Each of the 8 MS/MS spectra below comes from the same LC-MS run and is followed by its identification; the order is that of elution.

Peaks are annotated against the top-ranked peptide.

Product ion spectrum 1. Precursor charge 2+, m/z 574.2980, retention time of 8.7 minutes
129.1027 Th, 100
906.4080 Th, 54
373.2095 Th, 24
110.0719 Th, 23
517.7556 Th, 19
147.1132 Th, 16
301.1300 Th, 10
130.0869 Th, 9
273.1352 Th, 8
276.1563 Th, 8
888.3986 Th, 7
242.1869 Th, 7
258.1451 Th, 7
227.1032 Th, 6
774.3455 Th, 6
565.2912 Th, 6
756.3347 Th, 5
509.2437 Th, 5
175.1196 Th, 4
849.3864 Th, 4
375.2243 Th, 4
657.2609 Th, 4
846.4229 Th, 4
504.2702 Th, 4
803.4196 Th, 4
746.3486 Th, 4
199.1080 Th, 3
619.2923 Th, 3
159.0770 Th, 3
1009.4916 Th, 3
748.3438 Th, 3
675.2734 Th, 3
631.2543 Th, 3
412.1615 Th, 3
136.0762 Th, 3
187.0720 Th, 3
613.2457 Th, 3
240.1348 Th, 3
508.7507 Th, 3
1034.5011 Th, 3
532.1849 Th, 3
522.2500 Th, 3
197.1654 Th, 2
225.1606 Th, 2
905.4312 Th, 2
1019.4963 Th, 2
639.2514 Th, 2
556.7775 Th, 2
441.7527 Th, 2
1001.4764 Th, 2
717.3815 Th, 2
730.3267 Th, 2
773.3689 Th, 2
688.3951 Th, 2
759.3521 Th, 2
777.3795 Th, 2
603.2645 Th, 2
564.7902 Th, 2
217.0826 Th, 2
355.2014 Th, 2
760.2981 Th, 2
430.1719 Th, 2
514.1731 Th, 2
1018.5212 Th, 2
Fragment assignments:
  147.1132 y1+
  276.1563 y2+
  375.2243 y3+
  504.2702 y4+
  619.2923 y5+
  748.3438 y6+
  849.3864 y7+
  906.4080 y8+
  1034.5011 y9+
  517.7556 y9++
  242.1869 b2+
  773.3689 b7+
  1001.4764 b9+
  129.1027 y1-H2O+
  130.0869 y1-NH3+
  258.1451 y2-H2O+
  730.3267 y6-H2O+
  888.3986 y8-H2O+
  508.7507 y9-H2O++
  509.2437 y9-NH3++
  225.1606 b2-NH3+
  565.2912 prec-H2O++
Matches:
1. LKGTEDEVEK | high, 99%
Formula: C48H82N12O20; Monoisotopic mass: 1146.5768 Da; Explained intensity: 61%; Backbone bonds with an ion: 9 of 9; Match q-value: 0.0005; Protein's organism: Homo sapiens; Measured neutral mass: 1146.581 Da
Probable second peptide in the scan: HYEGSTVPEK [z=2] - b2+ 301.1300, y3+ 373.2095, b3+ 430.1719, b6+ 675.2734, y7+ 717.3815, b7+ 774.3455, y8+ 846.4229, y9+ 1009.4916

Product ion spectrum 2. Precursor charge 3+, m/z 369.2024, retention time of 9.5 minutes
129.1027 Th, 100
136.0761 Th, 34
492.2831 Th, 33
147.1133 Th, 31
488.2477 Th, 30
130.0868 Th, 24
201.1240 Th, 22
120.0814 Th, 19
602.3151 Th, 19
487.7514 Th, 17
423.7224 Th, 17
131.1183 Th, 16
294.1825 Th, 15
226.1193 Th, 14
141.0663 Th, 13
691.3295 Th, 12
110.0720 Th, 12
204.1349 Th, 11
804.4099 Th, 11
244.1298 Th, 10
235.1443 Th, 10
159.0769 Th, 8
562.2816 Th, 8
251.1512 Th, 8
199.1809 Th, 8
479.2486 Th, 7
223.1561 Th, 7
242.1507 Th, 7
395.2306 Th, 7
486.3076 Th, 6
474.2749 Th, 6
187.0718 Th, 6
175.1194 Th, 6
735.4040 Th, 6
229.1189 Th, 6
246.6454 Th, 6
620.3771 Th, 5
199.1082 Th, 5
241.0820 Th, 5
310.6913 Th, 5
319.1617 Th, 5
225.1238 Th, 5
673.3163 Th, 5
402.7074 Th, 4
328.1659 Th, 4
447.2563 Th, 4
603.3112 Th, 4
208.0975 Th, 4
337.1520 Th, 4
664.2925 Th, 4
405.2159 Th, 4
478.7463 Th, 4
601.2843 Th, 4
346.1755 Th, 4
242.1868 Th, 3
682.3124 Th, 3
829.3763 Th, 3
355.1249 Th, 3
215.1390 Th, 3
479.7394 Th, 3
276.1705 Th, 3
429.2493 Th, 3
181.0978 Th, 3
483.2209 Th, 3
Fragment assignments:
  147.1133 y1+
  294.1825 y2+
  395.2306 y3+
  492.2831 y4+
  246.6454 y4++
  620.3771 y5+
  310.6913 y5++
  735.4040 y6+
  242.1507 b2+
  129.1027 y1-H2O+
  130.0868 y1-NH3+
  276.1705 y2-H2O+
  474.2749 y4-H2O+
  423.7224 y7-H2O++
  487.7514 y8-H2O++
  488.2477 y8-NH3++
  225.1238 b2-NH3+
  328.1659 internal-PTF-H2O
  346.1755 internal-PTF
  120.0814 imm. F
Matches:
1. LQEDKPTFK | high, 99%
Formula: C50H80N12O16; Monoisotopic mass: 1104.5815 Da; Explained intensity: 51%; Backbone bonds with an ion: 7 of 8; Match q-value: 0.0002; Protein's organism: Homo sapiens; Measured neutral mass: 1104.585 Da

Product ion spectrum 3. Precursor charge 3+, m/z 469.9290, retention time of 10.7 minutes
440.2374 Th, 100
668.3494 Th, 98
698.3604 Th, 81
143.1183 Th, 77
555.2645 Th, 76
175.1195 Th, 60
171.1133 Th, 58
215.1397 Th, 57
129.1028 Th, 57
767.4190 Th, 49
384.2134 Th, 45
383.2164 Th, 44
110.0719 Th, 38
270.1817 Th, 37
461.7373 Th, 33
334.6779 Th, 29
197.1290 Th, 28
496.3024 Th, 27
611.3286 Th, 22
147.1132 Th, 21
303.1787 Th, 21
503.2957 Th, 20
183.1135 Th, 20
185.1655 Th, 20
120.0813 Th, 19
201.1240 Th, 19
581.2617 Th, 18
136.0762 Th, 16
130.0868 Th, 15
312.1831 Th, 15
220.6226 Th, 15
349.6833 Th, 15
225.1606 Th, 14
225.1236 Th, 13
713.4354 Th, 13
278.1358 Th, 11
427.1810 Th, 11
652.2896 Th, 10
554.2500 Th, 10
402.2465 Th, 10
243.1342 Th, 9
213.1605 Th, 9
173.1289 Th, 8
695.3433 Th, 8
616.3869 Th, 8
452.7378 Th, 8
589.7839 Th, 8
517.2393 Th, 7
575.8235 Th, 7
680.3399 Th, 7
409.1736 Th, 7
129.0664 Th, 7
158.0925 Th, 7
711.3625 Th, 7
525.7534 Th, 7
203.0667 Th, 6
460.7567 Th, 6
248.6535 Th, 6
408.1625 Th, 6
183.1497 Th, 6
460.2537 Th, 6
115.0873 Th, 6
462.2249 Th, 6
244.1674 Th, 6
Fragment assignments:
  175.1195 y1+
  402.2465 y3+
  503.2957 y4+
  616.3869 y5+
  713.4354 y6+
  575.8235 y10++
  695.3433 b7+
  158.0925 y1-NH3+
  110.0719 imm. H
Matches:
1. GSLHGDKPLTINR | fairly high, 90%
Formula: C60H102N20O19; Monoisotopic mass: 1406.7630 Da; Explained intensity: 11%; Backbone bonds with an ion: 6 of 12; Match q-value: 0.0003; Protein's organism: Homo sapiens; Measured neutral mass: 1406.765 Da

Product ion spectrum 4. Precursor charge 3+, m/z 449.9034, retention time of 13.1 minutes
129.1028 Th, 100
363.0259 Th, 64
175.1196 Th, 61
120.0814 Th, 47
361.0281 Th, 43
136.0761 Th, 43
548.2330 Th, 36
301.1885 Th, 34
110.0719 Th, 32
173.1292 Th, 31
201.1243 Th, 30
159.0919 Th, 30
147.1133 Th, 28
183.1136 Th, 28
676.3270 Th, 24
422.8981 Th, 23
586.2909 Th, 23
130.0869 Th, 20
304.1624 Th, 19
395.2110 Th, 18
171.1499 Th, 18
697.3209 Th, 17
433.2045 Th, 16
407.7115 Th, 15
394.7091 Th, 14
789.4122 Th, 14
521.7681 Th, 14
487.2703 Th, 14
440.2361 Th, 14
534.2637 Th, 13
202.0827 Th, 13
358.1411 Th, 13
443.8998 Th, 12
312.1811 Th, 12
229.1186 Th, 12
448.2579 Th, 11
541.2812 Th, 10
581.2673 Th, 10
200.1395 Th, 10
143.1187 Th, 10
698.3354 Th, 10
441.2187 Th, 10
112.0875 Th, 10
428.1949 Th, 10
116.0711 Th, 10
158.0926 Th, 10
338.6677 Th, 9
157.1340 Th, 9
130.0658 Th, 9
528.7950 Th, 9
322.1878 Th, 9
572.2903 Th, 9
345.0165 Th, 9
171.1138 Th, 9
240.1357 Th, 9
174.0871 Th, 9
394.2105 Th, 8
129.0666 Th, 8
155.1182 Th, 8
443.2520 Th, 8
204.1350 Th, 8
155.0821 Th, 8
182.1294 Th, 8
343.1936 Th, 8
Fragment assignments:
  175.1196 y1+
  304.1624 y2+
  433.2045 y3+
  548.2330 y4+
  676.3270 y5+
  338.6677 y5++
  789.4122 y6+
  395.2110 y6++
  487.2703 y8++
  158.0926 y1-NH3+
  358.1411 b3-NH3+
  428.1949 b4-H2O+
  541.2812 b5-H2O+
  200.1395 a2+
  443.8998 prec-H2O+++
  112.0875 imm. R-NH3
Matches:
1. QVM(ox)ALLKDEER | high, 99%
Formula: C56H98N16O20S; Monoisotopic mass: 1346.6864 Da; Explained intensity: 24%; Backbone bonds with an ion: 7 of 10; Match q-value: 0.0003; Protein's organism: Homo sapiens; Measured neutral mass: 1346.688 Da

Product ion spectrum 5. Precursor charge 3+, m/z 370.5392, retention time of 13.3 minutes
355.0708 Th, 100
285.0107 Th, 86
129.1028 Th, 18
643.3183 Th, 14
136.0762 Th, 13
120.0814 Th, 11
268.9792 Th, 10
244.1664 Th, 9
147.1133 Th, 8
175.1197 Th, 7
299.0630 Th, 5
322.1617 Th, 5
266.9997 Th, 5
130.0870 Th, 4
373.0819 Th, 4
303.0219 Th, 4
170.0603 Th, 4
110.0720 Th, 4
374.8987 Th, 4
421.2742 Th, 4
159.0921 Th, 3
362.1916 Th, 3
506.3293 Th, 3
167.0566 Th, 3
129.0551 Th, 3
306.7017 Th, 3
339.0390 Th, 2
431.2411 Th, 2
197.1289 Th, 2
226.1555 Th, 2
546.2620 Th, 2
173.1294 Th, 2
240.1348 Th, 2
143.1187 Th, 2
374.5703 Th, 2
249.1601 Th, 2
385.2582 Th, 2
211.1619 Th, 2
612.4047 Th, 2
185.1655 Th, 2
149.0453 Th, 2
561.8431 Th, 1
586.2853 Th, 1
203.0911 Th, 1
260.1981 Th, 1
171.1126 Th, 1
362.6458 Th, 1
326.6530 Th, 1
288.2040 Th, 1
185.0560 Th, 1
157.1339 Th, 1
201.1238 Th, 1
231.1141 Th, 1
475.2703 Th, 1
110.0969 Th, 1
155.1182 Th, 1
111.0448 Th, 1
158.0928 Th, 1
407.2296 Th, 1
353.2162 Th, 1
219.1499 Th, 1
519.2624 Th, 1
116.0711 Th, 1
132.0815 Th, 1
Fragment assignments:
  147.1133 y1+
  244.1664 y2+
  407.2296 y3+
  129.1028 y1-H2O+
  130.0870 y1-NH3+
  226.1555 y2-H2O+
  353.2162 b3-NH3+
  120.0814 imm. F
  136.0762 imm. Y
Matches:
1. LKQFDAYPK | fairly high, 90%
Formula: C53H80N12O14; Monoisotopic mass: 1108.5917 Da; Explained intensity: 17%; Backbone bonds with an ion: 3 of 8; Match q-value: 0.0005; Protein's organism: Homo sapiens; Measured neutral mass: 1108.596 Da

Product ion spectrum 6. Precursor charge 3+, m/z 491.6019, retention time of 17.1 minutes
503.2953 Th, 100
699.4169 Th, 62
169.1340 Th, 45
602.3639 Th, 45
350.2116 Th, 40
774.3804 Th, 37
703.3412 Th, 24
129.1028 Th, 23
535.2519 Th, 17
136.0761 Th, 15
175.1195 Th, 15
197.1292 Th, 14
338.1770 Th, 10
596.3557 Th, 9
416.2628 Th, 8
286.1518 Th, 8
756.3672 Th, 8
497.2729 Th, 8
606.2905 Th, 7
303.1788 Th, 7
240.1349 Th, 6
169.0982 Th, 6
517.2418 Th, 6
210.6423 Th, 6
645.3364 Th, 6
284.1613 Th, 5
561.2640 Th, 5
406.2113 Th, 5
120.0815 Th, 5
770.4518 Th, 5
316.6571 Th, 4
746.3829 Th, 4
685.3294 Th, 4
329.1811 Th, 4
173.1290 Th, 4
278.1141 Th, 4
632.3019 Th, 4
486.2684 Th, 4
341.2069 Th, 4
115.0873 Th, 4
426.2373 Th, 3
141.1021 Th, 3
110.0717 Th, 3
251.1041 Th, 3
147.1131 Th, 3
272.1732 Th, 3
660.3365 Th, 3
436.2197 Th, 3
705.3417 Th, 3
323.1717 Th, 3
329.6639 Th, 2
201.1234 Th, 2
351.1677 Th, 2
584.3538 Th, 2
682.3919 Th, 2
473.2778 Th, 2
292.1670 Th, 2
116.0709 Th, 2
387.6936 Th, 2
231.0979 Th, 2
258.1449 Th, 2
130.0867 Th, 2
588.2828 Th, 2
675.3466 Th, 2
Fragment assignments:
  175.1195 y1+
  303.1788 y2+
  645.3364 y5+
  323.1717 y5++
  774.3804 y6+
  387.6936 y6++
  699.4169 b6+
  350.2116 b6++
  286.1518 y2-NH3+
  756.3672 y6-H2O+
  197.1292 b2-H2O+
  682.3919 b6-NH3+
  341.2069 b6-H2O++
Matches:
1. TITRLNEEVNQR | fairly high, 85%
Formula: C60H105N21O22; Monoisotopic mass: 1471.7743 Da; Explained intensity: 32%; Backbone bonds with an ion: 4 of 11; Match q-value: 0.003; Protein's organism: Homo sapiens; Measured neutral mass: 1471.784 Da

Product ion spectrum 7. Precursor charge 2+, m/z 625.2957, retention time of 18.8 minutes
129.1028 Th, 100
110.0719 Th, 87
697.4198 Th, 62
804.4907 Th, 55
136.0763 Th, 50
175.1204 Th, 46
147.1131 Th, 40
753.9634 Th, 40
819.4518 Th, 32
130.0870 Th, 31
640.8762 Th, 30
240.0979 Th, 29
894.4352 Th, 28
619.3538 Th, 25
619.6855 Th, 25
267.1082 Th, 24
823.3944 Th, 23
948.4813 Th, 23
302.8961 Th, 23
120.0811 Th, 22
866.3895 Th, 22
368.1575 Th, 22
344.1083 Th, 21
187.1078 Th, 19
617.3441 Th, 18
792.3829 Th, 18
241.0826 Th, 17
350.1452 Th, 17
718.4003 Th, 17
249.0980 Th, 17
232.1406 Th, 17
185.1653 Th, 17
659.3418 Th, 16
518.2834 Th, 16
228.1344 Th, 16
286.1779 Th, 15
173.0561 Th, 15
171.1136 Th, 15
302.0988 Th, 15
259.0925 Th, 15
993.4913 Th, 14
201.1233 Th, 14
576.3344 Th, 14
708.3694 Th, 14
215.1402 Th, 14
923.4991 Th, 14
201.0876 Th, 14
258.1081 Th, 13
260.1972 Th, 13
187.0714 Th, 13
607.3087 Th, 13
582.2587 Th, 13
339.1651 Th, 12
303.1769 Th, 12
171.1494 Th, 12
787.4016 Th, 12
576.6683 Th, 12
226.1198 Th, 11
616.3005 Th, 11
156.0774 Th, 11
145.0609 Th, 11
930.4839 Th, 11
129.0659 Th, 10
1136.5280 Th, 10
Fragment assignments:
  147.1131 y1+
  260.1972 y2+
  518.2834 y4+
  718.4003 y6+
  819.4518 y7+
  948.4813 y8+
  173.0561 b2+
  302.0988 b3+
  129.1028 y1-H2O+
  130.0870 y1-NH3+
  930.4839 y8-H2O+
  145.0609 a2+
Matches:
1. DGEETTVEEIK | high, 99%
Formula: C51H84N12O24; Monoisotopic mass: 1248.5721 Da; Explained intensity: 22%; Backbone bonds with an ion: 7 of 10; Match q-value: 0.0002; Protein's organism: Homo sapiens; Measured neutral mass: 1248.577 Da

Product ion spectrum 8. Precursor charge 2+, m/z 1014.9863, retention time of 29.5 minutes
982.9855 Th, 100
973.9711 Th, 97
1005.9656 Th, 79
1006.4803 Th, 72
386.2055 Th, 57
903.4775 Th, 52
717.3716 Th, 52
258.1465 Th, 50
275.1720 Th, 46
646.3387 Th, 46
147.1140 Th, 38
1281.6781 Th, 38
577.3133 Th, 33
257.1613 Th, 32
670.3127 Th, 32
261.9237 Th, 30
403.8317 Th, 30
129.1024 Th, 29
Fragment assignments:
  147.1140 y1+
  275.1720 y2+
  646.3387 y5+
  717.3716 y6+
  903.4775 y8+
  1281.6781 y11+
  129.1024 y1-H2O+
  257.1613 y2-H2O+
  258.1465 y2-NH3+
  386.2055 y3-H2O+
  982.9855 prec-CH4SO++
  1005.9656 prec-H2O++
  1006.4803 prec-NH3++
Matches:
1. EM(ox)EINDHQLSVAELEQK | fairly high, 90%
Formula: C84H137N23O33S; Monoisotopic mass: 2027.9470 Da; Explained intensity: 76%; Backbone bonds with an ion: 6 of 16; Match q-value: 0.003; Protein's organism: Homo sapiens; Measured neutral mass: 2027.958 Da

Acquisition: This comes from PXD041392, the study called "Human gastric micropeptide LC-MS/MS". Sample origin: Homo sapiens. The digesting enzyme was trypsin. The spectra were recorded on Orbitrap Fusion Lumos.